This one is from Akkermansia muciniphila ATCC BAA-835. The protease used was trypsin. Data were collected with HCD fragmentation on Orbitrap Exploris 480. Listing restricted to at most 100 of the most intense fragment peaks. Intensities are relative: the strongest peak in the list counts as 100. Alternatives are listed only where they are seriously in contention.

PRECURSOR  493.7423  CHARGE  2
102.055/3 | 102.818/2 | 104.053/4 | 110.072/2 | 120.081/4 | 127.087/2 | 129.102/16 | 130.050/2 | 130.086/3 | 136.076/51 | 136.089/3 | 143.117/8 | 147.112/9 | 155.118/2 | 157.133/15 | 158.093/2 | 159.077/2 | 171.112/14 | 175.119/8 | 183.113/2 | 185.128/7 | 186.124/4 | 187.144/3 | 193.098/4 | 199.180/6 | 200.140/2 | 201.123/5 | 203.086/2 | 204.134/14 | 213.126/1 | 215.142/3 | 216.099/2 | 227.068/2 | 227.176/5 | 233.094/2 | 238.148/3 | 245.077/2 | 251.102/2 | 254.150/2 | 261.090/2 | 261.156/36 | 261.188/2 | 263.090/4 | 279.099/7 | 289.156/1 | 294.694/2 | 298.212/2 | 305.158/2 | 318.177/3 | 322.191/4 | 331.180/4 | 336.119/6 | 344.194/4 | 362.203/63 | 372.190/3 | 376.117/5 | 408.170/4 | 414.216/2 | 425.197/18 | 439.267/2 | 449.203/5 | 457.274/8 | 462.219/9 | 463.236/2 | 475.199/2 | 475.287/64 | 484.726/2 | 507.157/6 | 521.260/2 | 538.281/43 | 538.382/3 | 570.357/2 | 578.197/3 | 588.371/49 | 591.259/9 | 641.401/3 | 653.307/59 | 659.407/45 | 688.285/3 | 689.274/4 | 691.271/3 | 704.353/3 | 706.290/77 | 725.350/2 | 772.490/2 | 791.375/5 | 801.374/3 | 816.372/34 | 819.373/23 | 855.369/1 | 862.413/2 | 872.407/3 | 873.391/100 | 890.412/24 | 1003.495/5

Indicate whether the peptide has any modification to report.
No reportable modification.

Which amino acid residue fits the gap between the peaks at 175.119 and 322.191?
The separation is 147.072, consistent with phenylalanine (F) at residue mass 147.068.

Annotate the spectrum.
175.12 → y1
322.19 → y2
425.20 → y3
538.28 → y4
653.31 → y5
816.37 → y6
873.39 → y7
171.11 → b2
449.20 → b4
158.09 → y1-NH3
305.16 → y2-NH3
408.17 → y3-NH3
143.12 → a2
336.12 → GYD internal
120.08 → F immonium
136.08 → Y immonium

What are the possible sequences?
LGYDICFR - 99%
Apparently also in the isolation window: KAMMEDIAILTGGK (3+), giving y1 147.11, b2 200.14, y2 204.13, y3 261.16, b3 331.18, y4 362.20, b4 462.22, y5 475.29, y6 588.37, b5 591.26, y7 659.41, b6 706.29, y8 772.49, b7 819.37, b8 890.41, b9 1003.50